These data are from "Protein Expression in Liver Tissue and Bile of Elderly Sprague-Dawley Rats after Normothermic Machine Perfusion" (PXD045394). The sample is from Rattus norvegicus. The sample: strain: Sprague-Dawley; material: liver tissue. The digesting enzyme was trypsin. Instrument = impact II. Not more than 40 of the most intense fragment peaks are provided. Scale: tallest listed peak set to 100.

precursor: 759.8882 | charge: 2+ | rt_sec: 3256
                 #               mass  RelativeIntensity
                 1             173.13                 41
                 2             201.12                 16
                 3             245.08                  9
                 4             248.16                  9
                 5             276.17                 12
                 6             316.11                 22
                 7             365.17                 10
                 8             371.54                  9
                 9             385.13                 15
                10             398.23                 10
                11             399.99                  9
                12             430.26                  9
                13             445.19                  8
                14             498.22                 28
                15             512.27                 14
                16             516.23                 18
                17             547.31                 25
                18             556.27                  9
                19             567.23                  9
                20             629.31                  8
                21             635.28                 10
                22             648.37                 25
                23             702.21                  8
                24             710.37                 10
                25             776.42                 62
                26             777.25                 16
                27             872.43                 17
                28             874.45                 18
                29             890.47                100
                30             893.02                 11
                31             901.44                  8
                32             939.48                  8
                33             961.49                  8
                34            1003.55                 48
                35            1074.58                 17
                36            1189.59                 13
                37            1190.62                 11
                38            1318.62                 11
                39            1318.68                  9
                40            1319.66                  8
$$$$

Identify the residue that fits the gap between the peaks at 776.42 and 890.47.
The residue mass of asparagine (N) is 114.04, which matches the gap of 114.05.

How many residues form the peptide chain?
The peptide has 14 residues.

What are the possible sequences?
SLEDALNQTATVTR
How sure: 99%
Lower-ranked matches: nothing close

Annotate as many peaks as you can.
a2 (173.13); b2 (201.12); y2 (276.17); int. EDA (316.11); b4 (445.19); b5-H2O (498.22); b5 (516.23); y5 (547.31); b6 (629.31); y6 (648.37); y7 (776.42); y8 (890.47); y9 (1003.55); y10 (1074.58); y12 (1318.68)

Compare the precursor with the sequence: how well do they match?
Expected m/z 759.8916; deviation -4.4 ppm.

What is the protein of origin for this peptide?
MICOS complex subunit Mic60 (Immt, Q3KR86), residues 175 to 188.